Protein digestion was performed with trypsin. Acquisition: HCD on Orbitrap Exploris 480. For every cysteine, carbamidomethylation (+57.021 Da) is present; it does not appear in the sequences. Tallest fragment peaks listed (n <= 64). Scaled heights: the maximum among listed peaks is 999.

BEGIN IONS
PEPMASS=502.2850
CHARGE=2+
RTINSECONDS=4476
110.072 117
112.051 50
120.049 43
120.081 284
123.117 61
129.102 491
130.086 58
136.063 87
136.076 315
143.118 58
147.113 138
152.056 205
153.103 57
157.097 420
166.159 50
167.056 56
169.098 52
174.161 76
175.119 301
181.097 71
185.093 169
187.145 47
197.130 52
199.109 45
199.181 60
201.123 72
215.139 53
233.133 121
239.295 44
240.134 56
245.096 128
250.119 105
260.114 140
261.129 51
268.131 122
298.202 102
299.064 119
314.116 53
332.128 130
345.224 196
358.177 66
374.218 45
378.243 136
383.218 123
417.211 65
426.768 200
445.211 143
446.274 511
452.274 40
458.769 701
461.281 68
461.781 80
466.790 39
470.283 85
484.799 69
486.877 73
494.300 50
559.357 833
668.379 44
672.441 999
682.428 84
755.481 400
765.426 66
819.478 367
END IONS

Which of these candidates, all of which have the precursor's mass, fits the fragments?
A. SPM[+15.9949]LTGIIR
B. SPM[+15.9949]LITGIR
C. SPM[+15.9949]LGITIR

B

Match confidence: high, 99%
Interpreted peaks: 175.119: y1, 345.224: y3, 446.274: y4, 559.357: y5, 672.441: y6, 819.478: y7, 458.769: y8(2+), 185.093: b2, 332.128: b3, 445.211: b4, 755.481: y7-CH4SO, 426.768: y8-CH4SO(2+), 268.131: b3-CH4SO, 314.116: b3-H2O, 494.300: b5-CH4SO, 157.097: a2, 470.283: precursor-CH4SO(2+), 187.145: IT-CO internal, 197.130: IT-H2O internal, 215.139: IT internal, 233.133: M[+15.9949]L-CO internal, 245.096: PM[+15.9949] internal, 261.129: M[+15.9949]L internal